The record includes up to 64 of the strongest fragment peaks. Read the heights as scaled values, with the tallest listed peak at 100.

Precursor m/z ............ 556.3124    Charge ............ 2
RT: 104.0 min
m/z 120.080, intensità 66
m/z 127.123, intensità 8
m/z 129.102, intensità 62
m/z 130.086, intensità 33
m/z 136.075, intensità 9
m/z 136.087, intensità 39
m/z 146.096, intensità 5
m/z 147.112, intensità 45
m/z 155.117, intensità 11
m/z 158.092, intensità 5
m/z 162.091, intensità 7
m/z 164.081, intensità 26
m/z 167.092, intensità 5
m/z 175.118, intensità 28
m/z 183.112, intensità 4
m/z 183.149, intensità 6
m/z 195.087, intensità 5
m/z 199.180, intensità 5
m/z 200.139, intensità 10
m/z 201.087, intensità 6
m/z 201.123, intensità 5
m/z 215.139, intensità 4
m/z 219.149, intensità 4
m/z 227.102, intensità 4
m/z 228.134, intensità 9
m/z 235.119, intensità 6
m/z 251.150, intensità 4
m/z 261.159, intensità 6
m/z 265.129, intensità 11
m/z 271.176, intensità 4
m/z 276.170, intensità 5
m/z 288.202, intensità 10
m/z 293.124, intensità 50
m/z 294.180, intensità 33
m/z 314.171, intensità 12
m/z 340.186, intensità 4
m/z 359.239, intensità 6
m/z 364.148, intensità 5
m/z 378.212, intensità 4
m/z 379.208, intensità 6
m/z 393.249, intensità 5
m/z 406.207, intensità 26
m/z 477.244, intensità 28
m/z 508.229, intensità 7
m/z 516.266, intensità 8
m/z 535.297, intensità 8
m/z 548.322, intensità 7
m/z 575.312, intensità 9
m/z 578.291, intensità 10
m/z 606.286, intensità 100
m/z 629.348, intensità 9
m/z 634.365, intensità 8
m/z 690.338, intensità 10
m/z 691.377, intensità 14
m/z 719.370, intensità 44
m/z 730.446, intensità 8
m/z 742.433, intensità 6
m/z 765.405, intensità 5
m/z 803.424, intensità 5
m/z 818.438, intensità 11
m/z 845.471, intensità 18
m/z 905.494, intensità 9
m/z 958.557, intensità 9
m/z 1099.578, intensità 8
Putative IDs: {"[+26.0157]-HELAEIVFK": "90%"}
Precursor mass error: +2.6 ppm; Explained intensity: 66%; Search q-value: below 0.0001; Taxon: Homo sapiens; Residues whose order the peaks leave open: none
Peak identities: 147.112: y_1+; 294.180: y_2+; 393.249: y_3+; 164.081: b_1+; 293.124: b_2+; 406.207: b_3+; 477.244: b_4+; 606.286: b_5+; 719.370: b_6+; 818.438: b_7+; 129.102: y_1-H2O+; 130.086: y_1-NH3+; 276.170: y_2-H2O+; 136.087: a_1+; 265.129: a_2+; 378.212: a_3+; 578.291: a_5+; 691.377: a_6+; 201.087: int AE; 314.171: int ELA; 120.080: imm(F)

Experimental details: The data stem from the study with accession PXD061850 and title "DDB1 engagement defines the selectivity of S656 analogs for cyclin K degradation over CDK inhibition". Species: Homo sapiens. The study characterises S656, a molecular glue degrader that drives CRL4-dependent degradation of cyclin K, found in a phenotypic screen of primary acute myeloid leukemia specimens. Whole-proteome mass spectrometry compared OCI-AML5 cells treated for 5 hours with 8 µM S656 or DMSO vehicle in biological triplicate. The enzyme used for digestion was trypsin. The instrument in this experiment was Q Exactive HF; ions were fragmented by HCD.